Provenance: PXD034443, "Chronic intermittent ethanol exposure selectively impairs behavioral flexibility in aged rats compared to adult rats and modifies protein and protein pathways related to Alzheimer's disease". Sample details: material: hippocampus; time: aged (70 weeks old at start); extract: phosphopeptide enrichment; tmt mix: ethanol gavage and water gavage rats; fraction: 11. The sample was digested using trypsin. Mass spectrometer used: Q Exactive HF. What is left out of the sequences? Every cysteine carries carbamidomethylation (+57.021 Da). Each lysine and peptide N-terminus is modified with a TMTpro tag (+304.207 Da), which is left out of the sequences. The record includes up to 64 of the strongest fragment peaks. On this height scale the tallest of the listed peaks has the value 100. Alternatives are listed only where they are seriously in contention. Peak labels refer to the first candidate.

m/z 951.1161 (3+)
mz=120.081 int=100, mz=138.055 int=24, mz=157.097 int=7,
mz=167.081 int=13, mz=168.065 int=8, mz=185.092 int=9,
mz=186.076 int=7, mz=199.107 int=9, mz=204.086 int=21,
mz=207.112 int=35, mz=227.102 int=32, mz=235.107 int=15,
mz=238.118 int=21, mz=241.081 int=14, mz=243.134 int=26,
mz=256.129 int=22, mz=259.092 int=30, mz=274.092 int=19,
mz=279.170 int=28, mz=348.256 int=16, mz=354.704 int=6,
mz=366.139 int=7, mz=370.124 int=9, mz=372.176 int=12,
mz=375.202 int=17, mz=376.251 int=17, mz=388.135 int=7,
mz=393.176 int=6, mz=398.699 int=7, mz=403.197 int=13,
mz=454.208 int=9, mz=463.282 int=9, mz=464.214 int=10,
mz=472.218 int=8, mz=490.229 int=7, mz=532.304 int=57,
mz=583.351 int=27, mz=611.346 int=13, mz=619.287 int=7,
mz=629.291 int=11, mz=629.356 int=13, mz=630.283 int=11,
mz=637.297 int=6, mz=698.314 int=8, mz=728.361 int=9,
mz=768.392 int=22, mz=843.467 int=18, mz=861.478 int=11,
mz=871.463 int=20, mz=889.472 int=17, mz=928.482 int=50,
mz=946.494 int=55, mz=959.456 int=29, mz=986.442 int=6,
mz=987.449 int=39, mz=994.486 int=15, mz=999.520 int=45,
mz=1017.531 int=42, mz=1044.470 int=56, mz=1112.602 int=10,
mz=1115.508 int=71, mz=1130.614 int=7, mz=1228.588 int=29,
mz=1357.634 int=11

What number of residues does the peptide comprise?
A total of 23 residues.

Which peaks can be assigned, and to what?
279.170 is y2 +FL | 768.392 is y7 | 994.486 is y9 +PE | 376.251 is b1 +A | 463.282 is b2 +S | 630.283 is b3 +S[+79.9663] | 987.449 is b6 +PPY | 1044.470 is b7 +G | 1115.508 is b8 +A | 1228.588 is b9 +L | 1357.634 is b10 +E | 532.304 is b3-H3PO4 | 629.356 is b4-H3PO4 | 889.472 is b6-H3PO4 | 946.494 is b7-H3PO4 | 1017.531 is b8-H3PO4 | 1130.614 is b9-H3PO4 | 348.256 is a1 | 959.456 is a6 | 157.097 is int. PS-CO | 167.081 is int. PS-H2O | 185.092 is int. PS | 199.107 is int. EP-CO | 207.112 is int. FS-CO | 227.102 is int. EP | 235.107 is int. FS | 238.118 is int. PSA-H2O | 241.081 is int. EE-H2O | 243.134 is int. LE | 256.129 is int. PSA | 259.092 is int. EE | 370.124 is int. EEE-H2O | 372.176 is int. LEE | 388.135 is int. EEE | 393.176 is int. SAFS | 403.197 is int. PSAF | 490.229 is int. PSAFS | 629.291 is int. PEPSAF | 637.297 is int. PSAFSF | 120.081 is Imm-F

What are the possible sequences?
  ASS[+79.9663]PPYGALEEELEPEPSAFSFL, 99%

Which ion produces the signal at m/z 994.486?
The peak at m/z 994.486 is assigned to y9, which represents the last 9 residues (PEPSAFSFL), charge 1+.

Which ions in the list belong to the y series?
y2, y7 and y9.